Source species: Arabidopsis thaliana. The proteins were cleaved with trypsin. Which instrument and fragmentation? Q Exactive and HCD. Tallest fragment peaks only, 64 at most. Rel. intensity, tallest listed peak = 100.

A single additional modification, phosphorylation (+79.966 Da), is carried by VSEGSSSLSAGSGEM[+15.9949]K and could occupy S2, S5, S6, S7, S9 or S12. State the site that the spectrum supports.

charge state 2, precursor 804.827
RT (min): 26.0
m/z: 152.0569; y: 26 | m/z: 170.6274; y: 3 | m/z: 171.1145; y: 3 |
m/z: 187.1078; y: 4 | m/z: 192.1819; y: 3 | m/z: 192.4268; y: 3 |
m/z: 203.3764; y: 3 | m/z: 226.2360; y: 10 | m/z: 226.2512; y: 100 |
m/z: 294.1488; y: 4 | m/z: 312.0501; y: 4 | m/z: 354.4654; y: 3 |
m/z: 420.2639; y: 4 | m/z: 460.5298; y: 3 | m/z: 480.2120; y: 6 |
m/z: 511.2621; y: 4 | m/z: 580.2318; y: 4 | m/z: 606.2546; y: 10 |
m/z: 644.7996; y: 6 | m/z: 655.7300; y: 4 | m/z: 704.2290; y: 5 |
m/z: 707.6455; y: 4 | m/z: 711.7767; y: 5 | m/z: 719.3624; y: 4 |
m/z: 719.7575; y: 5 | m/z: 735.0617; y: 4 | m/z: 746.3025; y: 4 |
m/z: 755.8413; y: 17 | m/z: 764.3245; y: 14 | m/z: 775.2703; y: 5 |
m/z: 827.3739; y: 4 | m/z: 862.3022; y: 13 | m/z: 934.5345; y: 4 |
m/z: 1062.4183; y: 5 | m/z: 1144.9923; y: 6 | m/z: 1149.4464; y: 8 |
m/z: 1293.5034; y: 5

Site: S12. Peptide: VSEGSSSLSAGS[+79.9663]GEM[+15.9949]K. y6 at 704.2290 and y7 at 775.2703 can be matched with the modification on S12, but not with it on S9. Modification at S12 explains y6 at 704.2290, y7 at 775.2703 and y8 at 862.3022; modification at S7 does not. Localization to S12 is in line with y7 at 775.2703, y8 at 862.3022 and y10 at 1062.4183; localization to S6 is not.

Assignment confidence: secure, 99%
Peak identities: 294.1488 -> y2 +M[+15.9949]K, 480.2120 -> y4 +GE, 704.2290 -> y6 +GS[+79.9663], 775.2703 -> y7 +A, 862.3022 -> y8 +S, 1062.4183 -> y10 +SL, 1149.4464 -> y11 +S, 1293.5034 -> y13 +GS, 711.7767 -> y14++ +E, 187.1078 -> b2 +VS, 606.2546 -> y6-H3PO4, 764.3245 -> y8-H3PO4, 755.8413 -> parent-H3PO4++